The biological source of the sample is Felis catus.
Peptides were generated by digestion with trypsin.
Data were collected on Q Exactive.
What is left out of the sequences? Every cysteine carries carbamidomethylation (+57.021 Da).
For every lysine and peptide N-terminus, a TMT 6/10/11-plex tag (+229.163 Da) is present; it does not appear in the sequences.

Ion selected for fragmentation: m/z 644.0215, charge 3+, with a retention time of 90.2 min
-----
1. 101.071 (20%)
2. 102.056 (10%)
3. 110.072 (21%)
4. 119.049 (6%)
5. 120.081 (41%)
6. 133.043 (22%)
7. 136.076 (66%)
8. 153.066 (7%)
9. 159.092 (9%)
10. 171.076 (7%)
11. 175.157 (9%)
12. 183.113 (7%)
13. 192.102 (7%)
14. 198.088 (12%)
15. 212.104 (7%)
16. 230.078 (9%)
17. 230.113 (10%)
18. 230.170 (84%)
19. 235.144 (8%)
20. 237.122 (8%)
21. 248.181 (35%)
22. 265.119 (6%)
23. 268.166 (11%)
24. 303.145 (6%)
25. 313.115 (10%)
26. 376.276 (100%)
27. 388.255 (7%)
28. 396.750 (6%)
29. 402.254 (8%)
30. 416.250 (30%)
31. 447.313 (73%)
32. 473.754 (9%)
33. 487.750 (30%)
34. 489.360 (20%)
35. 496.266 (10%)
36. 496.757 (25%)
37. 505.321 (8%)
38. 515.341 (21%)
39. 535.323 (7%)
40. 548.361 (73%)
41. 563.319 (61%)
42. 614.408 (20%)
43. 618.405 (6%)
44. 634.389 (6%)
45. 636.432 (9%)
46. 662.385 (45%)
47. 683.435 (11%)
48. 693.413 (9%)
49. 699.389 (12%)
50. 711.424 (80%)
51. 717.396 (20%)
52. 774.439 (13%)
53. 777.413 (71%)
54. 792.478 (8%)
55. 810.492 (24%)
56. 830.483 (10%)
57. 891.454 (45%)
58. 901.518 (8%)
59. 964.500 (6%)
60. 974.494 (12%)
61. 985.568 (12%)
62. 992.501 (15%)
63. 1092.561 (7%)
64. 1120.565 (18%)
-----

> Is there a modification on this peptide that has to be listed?
No modification to report.

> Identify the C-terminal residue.
Lysine (K).

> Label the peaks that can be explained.
y1 +K = 376.28, y2 +A = 447.31, y3 +T = 548.36, y4 +Y = 711.42, y5 +V = 810.49, b1 +W = 416.25, b2 +F = 563.32, b3 +V = 662.39, b4 +D = 777.41, b5 +N = 891.45, b6 +T = 992.50, b7 +Q = 1120.57, y4-H2O = 693.41, y5-H2O = 792.48, b6-H2O = 974.49, a1 = 388.26, a2 = 535.32, a3 = 634.39, a7 = 1092.56, int TQ-H2O = 212.10, int DN = 230.08, int TQ = 230.11, int YT-CO = 237.12, int YT = 265.12, imm(Q) = 101.07, imm(F) = 120.08, imm(Y) = 136.08, imm(W) = 159.09, tag ion = 230.17

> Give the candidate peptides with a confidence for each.
WFVDNTQVYTAK (secure)

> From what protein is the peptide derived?
Ig-like domain-containing protein (A0ABI7Y1J8), residues 299 to 310; it is shared, with other genes numbering 14.

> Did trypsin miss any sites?
Count: 0.

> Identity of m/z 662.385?
The ion at m/z 662.385 is b3, corresponding to the first 3 residues (WFV), charge 1+.